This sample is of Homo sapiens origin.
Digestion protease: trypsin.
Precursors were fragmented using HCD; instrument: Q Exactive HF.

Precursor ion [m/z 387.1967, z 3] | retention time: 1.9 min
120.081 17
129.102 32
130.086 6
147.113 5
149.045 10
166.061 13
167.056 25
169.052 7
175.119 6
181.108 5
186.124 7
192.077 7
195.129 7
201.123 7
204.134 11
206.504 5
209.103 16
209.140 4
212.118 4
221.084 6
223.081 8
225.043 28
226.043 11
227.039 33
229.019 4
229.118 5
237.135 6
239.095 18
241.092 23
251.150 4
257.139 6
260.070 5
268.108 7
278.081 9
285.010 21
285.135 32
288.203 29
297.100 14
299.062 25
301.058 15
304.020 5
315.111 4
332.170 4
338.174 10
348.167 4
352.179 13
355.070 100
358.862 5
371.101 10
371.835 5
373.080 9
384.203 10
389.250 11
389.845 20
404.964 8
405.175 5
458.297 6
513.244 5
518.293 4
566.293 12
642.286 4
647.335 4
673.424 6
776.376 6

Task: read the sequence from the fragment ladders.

In neutral form, the 3+ precursor at m/z 387.1967 has a mass of 1158.568 Da.

Take water plus a proton (19.018) as the start and read the y series from the C-terminus:
y1 147.113: +128.095 = K
y2 204.134: +57.021 = G
y4 389.250: +185.116 = tentatively G + K, order unknown
y5 518.293: +129.043 = E
y6 647.335: +129.042 = E
y7 776.376: +129.041 = E
Delta mass, final y ion to intact peptide (MH+): 383.20 = an unresolved gap

b ions: N-terminus first, starting mass one proton (1.007):
b2 285.135: +284.128 = tentatively F + H, order unknown
b3 384.203: +99.068 = V
b4 513.244: +129.041 = E
b5 642.286: +129.042 = E

Combined: [284.128 Da]VEEE[185.116 Da]GK. These steps give only the mass of each gap.

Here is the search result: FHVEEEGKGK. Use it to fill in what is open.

284.128: FH, 284.127 by calculation
185.116: GK, 185.116 by calculation
Whole peptide: calculated 1158.567 Da, measured 1158.568.

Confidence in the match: very strong, 99%
Marked peaks:
b2+: 285.135
y1-H2O+: 129.102
imm F: 120.081
y2+: 204.134
y4+: 389.250
b3+: 384.203
y9+++: 338.174
y4++: 195.129
y2-H2O+: 186.124
y1-NH3+: 130.086
y7+: 776.376
a2+: 257.139
y1+: 147.113
b4+: 513.244
y6+: 647.335
y5+: 518.293
b5+: 642.286